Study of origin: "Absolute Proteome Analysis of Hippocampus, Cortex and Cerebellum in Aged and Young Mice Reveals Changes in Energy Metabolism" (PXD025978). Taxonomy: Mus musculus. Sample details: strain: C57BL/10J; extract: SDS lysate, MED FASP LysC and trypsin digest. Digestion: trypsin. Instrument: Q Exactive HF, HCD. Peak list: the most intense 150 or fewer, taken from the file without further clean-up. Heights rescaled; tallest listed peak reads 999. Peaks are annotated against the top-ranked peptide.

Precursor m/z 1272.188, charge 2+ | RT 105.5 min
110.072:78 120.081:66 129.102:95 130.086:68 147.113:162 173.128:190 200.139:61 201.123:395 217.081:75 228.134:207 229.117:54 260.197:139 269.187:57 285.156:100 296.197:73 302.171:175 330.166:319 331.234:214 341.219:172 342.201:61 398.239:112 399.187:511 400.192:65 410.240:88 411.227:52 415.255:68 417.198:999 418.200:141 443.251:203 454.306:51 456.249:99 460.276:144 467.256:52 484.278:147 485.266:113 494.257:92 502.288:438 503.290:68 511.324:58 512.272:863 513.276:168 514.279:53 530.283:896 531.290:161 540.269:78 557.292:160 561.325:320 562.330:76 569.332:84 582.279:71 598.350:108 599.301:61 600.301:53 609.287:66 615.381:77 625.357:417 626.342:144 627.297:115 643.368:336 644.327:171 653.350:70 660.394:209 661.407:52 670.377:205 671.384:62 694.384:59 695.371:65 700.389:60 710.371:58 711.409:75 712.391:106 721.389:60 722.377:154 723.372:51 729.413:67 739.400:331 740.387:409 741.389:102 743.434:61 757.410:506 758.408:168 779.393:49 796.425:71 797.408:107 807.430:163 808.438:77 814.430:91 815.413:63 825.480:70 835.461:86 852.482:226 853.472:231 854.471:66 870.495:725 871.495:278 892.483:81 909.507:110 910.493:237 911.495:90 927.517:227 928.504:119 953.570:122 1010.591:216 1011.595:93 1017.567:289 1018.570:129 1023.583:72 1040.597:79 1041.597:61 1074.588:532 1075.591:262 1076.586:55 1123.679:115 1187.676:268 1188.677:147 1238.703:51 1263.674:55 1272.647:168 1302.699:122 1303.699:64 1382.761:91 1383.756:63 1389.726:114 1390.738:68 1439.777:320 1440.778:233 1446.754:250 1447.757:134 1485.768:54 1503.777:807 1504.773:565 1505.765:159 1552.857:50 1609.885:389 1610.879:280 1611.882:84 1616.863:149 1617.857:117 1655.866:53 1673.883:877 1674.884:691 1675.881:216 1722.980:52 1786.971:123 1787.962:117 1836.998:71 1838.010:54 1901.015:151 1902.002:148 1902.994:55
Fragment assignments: 129.10 -> y1-H2O, 130.09 -> y1-NH3, 147.11 -> y1, 173.13 -> a2, 200.14 -> IN-CO internal, 201.12 -> b2, 217.08 -> TD internal, 228.13 -> IN internal, 229.12 -> DI internal, 260.20 -> y2, 285.16 -> NIG internal, 302.17 -> b3, 330.17 -> ITD internal, 331.23 -> y3, 341.22 -> IIN internal, 342.20 -> DII internal, 398.24 -> INIG internal, 399.19 -> b4-H2O, 400.19 -> b4-H2O 13C, 417.20 -> b4, 418.20 -> b4 13C, 443.25 -> y4-NH3, 454.31 -> IINI internal, 456.25 -> DIIN internal, 460.28 -> y4, 502.29 -> a5, 503.29 -> a5 13C, 512.27 -> b5-H2O, 513.28 -> b5-H2O 13C, 514.28 -> b5-H2O 13C2, 530.28 -> b5, 531.29 -> b5 13C, 561.33 -> y5, 562.33 -> y5 13C, 625.36 -> b6-H2O, 643.37 -> b6, 660.39 -> y6, 695.37 -> y13²⁺, 729.41 -> a7, 739.40 -> b7-H2O, 740.39 -> b7-NH3, 741.39 -> b7-NH3 13C, 743.43 -> y7-CH4SO, 757.41 -> b7, 758.41 -> b7 13C, 807.43 -> y7, 808.44 -> y7 13C, 852.48 -> b8-H2O, 853.47 -> b8-NH3, 854.47 -> b8-NH3 13C, 870.50 -> b8, 871.50 -> b8 13C, 909.51 -> b9-H2O, 910.49 -> b9-NH3, 911.50 -> b9-NH3 13C, 927.52 -> b9, 953.57 -> y9-CH4SO, 1010.59 -> y10-CH4SO, 1011.60 -> y10-CH4SO 13C, 1017.57 -> y9, 1018.57 -> y9 13C, 1023.58 -> b10-NH3, 1040.60 -> b10, 1041.60 -> b10 13C, 1074.59 -> y10, 1075.59 -> y10 13C, 1076.59 -> y10 13C2, 1123.68 -> y11-CH4SO, 1187.68 -> y11, 1188.68 -> y11 13C, 1238.70 -> y12-CH4SO, 1263.67 -> prec-NH3²⁺, 1302.70 -> y12, 1303.70 -> y12 13C, 1382.76 -> y14-CH4SO, 1383.76 -> y14-CH4SO 13C, 1389.73 -> y13, 1390.74 -> y13 13C, 1439.78 -> y15-CH4SO, 1440.78 -> y15-CH4SO 13C, 1446.75 -> y14, 1447.76 -> y14 13C, 1485.77 -> y15-H2O, 1503.78 -> y15, 1504.77 -> y15 13C, 1505.77 -> y15 13C2, 1552.86 -> y16-CH4SO, 1609.89 -> y17-CH4SO, 1610.88 -> y17-CH4SO 13C, 1611.88 -> y17-CH4SO 13C2, 1616.86 -> y16, 1617.86 -> y16 13C, 1655.87 -> y17-H2O, 1673.88 -> y17, 1674.88 -> y17 13C, 1675.88 -> y17 13C2, 1786.97 -> y18, 1787.96 -> y18 13C, 1837.00 -> y19-CH4SO, 1838.01 -> y19-CH4SO 13C, 1901.02 -> y19
First choice: SITDIINIGIGGSDLGPLM(ox)VTEALK (0.99)
PTMs: oxidation on M19; Molecular formula: C111H191N27O38S; Intensity explained: 84%; Bond coverage: 22 of 24; Neutral mass: 2542.361 Da; Stretches of unproven order: S1-I2, P17-L18